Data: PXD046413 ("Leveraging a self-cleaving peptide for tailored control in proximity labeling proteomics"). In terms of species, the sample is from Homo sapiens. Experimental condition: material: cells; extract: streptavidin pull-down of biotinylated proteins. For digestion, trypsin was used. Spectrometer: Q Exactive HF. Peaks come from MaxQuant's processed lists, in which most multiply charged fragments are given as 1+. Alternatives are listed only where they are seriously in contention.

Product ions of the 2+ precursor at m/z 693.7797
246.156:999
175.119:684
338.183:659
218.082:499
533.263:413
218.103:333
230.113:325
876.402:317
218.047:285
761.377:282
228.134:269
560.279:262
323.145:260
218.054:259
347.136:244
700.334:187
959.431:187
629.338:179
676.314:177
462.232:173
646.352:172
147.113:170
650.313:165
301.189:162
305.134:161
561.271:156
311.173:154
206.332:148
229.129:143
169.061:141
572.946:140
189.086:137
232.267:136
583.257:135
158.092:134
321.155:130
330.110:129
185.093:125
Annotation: y1 175.12, y2 246.16, y4 462.23, y5 533.26, y6 646.35, y7 761.38, y8 876.40, y1-NH3 158.09, y2-NH3 229.13, a2 189.09
Plausible peptides:
* SEM[+15.9949]M[+15.9949]DDLATDAR 0.99
Modifications: oxidation on M3 and oxidation on M4
Molecular formula: C52H87N15O25S2
Precursor error: +0.7 ppm
Matched intensity: 36%
Bond coverage: 7 of 11
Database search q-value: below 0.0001
Protein: FAD-linked sulfhydryl oxidase ALR (GFER, P55789)
Position in protein: 24-35
Organism: Homo sapiens
Precursor neutral mass: 1385.545 Da
Stretches of unproven order: S1-M4, T9-D10